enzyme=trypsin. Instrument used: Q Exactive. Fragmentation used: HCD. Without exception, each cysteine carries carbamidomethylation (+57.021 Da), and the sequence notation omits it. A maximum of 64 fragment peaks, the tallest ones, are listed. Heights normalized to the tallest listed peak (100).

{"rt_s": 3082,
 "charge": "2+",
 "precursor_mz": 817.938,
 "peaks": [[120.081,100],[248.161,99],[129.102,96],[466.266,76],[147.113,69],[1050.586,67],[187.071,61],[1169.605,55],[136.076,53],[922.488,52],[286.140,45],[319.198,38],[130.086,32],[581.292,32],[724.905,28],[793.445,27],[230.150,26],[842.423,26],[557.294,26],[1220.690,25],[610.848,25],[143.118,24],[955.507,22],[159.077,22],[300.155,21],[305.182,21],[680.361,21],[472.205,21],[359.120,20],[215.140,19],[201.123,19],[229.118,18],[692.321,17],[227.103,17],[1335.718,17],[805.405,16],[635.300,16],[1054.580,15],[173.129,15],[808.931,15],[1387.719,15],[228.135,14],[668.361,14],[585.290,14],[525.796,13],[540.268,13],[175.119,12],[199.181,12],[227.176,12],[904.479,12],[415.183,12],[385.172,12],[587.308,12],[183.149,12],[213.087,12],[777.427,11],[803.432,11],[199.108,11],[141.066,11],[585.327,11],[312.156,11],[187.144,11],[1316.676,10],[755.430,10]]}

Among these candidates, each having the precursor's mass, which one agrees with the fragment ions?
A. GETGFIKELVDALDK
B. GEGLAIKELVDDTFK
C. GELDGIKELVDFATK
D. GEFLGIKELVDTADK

The peptide is GELDGIKELVDFATK (C). Count the b and y ions that match: 3 for A, 3 for B, 26 for C and 3 for D.

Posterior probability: 0.99
Peak labels:
- 120.081: immonium F
- 129.102: y1-18
- 130.086: y1-17
- 147.113: y1
- 159.077: a2
- 187.071: b2
- 201.123: int(LD-28)
- 229.118: int(LD)
- 230.150: y2-18
- 248.161: y2
- 286.140: int(LDG)
- 300.155: b3
- 319.198: y3
- 415.183: b4
- 466.266: y4
- 472.205: b5
- 525.796: y9^2
- 557.294: a6
- 581.292: y5
- 585.290: b6
- 610.848: y11^2
- 668.361: y12^2
- 680.361: y6
- 724.905: y13^2
- 793.445: y7
- 808.931: precursor-18^2
- 842.423: b8
- 904.479: y8-18
- 922.488: y8
- 955.507: b9
- 1050.586: y9
- 1054.580: b10
- 1169.605: b11
- 1220.690: y11
- 1316.676: b12
- 1335.718: y12
- 1387.719: b13